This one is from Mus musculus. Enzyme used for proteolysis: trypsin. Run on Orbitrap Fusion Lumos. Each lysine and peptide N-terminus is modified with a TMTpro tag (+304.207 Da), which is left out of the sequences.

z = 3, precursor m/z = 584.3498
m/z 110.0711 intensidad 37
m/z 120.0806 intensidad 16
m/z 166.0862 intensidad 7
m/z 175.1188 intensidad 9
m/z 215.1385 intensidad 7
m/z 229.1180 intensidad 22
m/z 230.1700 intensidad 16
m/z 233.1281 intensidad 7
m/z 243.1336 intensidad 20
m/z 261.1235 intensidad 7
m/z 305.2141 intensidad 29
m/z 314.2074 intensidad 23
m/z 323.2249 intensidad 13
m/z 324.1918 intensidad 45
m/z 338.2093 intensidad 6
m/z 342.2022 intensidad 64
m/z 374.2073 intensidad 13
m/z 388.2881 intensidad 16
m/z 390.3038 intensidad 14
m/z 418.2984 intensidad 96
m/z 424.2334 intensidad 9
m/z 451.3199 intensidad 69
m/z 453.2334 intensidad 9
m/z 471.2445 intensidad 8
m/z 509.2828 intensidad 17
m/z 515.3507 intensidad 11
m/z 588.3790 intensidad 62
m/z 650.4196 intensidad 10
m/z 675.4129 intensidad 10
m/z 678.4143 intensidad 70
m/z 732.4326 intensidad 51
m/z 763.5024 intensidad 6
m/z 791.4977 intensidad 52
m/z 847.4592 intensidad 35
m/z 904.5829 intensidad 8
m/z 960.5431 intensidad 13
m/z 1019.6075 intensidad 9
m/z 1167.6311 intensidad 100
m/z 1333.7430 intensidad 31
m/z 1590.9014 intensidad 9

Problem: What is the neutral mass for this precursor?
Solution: Neutral mass: 1750.028 Da; formula: (m/z − 1.00728) × 3.

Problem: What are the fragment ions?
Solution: 451.3199 y1 +K; 588.3790 y2 +H; 675.4129 y3 +S; 338.2093 y3++; 732.4326 y4 +G; 847.4592 y5 +D; 424.2334 y5++; 960.5431 y6 +I; 1333.7430 y9 +PYL; 418.2984 b1 +L; 515.3507 b2 +P; 678.4143 b3 +Y; 791.4977 b4 +L; 904.5829 b5 +I; 1019.6075 b6 +D; 390.3038 a1; 650.4196 a3; 763.5024 a4; 229.1180 internal ID; 233.1281 internal PY-CO; 261.1235 internal PY; 342.2022 internal LID; 374.2073 internal PYL; 110.0711 imm. H; 305.2141 intact tag

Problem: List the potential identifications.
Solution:
#1 LPYLIDGSHK (0.99)

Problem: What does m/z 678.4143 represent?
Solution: m/z 678.4143: b3, the first 3 residues (LPY), charge 1+.

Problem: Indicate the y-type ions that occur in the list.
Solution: y1, y2, y3, y4, y5, y6 and y9.

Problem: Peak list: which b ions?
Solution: b1, b2, b3, b4, b5 and b6.

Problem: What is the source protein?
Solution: Glutathione S-transferase Mu 3 (Gstm3, P19639), residues 60 to 69; it is shared, with other genes numbering 6.